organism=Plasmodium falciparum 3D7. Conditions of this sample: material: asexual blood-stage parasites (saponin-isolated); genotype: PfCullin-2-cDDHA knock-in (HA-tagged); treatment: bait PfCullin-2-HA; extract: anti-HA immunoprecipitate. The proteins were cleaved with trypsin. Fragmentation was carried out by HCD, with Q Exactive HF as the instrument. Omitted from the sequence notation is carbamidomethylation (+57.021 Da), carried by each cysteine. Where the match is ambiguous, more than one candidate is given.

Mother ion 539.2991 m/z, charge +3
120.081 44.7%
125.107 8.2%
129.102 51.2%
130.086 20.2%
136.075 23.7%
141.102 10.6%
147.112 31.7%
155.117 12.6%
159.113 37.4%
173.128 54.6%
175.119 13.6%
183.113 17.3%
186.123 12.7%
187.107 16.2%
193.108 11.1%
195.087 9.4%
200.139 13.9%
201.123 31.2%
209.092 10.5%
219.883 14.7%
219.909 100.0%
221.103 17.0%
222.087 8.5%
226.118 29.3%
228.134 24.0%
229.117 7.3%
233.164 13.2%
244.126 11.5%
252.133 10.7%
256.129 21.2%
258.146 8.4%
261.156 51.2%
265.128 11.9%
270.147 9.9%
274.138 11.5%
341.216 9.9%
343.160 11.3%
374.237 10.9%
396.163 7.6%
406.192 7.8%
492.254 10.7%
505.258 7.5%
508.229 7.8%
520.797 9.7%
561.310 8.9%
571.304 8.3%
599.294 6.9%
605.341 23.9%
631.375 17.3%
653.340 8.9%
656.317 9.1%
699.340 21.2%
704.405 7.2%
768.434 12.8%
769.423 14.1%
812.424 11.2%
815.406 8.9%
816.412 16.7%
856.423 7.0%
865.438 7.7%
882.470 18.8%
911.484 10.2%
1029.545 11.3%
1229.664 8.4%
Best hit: LSSVSLFNHGSIINK
Reliability: 0.99
Mods: none | Elemental formula: C72H118N20O22 | Mass error: +1.6 ppm | Share of listed intensity explained: 42% | Backbone bonds with an ion: 9 of 14 | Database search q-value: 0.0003 | From protein: CPSF (Cleavage and polyadenylation specific factor), subunit A, putative (PF3D7_0317700, O77380) | Residues: 2717-2731 | Species: Plasmodium falciparum
Annotation: immonium F 120.08, y1-H2O 129.10, y1-NH3 130.09, y1 147.11, a2 173.13, b2-H2O 183.11, b2 201.12, y2-NH3 244.13, int(SSV-H2O) 256.13, int(GSI) 258.15, y2 261.16, b3-H2O 270.15, int(SSV) 274.14, int(IIN) 341.22, y3 374.24, int(NHGS) 396.16, y6 631.38, y7 768.43, y8 882.47, y9 1029.55, y11 1229.66